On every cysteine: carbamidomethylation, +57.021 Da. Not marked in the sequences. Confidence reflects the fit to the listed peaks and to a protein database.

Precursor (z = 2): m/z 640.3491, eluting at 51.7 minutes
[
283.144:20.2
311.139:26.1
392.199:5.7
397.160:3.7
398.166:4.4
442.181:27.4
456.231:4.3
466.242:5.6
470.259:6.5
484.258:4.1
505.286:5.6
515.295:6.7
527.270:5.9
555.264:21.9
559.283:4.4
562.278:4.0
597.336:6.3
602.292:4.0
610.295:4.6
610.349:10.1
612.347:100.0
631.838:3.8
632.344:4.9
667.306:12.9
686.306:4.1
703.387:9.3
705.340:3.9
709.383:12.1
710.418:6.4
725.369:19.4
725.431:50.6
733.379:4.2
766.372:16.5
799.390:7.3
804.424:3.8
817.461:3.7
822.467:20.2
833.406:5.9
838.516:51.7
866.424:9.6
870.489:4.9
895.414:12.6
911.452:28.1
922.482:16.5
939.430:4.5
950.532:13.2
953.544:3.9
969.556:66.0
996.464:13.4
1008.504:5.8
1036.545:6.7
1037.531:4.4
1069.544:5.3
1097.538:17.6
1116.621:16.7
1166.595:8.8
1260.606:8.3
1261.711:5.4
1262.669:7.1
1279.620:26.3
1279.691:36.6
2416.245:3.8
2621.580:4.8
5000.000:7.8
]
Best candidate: YFMLIPRPDK
Conf.: confident, 99%
Alternative assignments: nothing close
Modifications: none
Molecular formula: C61H94N14O14S
Calculated mass: 1278.6795 Da
Bonds covered: 6 of 9
Precursor neutral mass: 1278.684 Da
Order not shown by the fragments: R7-K10
Fragment ions:
612.35  y5
969.56  y8
838.52  y7
725.43  y6
1279.69  precursor
442.18  b3
311.14  b2
555.26  b4
283.14  a2
1116.62  y9
515.30  y4
527.27  a4
392.20  internal FML
466.24  internal PRPD
505.29  internal FMLI
632.34  precursor-NH3²⁺ 13C
631.84  precursor-NH3²⁺
Probable co-eluting peptide: LASLEVESFER (2+), giving y5 667.31, y6 766.37, y7 895.41, y8 1008.50

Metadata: Sampled organism(s): Adineta vaga. Experimental condition: material: whole animal soluble protein extract. The digest was prepared with trypsin. Measurements were performed with timsTOF Pro as the instrument.